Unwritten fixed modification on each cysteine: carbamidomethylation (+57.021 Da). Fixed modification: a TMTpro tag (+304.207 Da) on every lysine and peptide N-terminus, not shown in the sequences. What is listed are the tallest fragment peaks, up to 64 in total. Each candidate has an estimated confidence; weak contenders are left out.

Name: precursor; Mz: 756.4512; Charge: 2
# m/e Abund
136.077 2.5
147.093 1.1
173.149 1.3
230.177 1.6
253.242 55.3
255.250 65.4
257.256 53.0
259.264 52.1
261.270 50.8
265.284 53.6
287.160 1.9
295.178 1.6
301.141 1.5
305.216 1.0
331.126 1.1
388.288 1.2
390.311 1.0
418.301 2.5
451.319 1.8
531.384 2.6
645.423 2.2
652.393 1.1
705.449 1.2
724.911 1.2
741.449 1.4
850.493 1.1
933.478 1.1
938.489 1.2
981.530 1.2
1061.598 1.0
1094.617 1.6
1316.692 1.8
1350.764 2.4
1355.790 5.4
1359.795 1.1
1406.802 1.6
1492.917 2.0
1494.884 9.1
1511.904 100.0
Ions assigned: 451.319 [y1], 652.393 [y3], 981.530 [y6], 1094.617 [y7], 418.301 [b1], 531.384 [b2], 645.423 [b3], 1061.598 [b7], 390.311 [a1], 1511.904 [precursor], 305.216 [cleaved tag]
Best match: ILNSQNSK [90%]
Modifications: only the fixed ones
Error: -5.7 ppm
Order not fixed by the main ion series: S4-Q5, N6-S7

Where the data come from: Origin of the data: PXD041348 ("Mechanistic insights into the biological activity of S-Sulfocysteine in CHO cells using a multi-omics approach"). Species sampled: Cricetulus griseus. Conditions of this sample: run type: fraction series; strain: CHO-K1 GS; material: cells; extract: tryptic peptides, high pH reversed-phase fraction; fraction: fraction 4. Proteolytic enzyme: trypsin. Mass spectrometer: timsTOF Pro.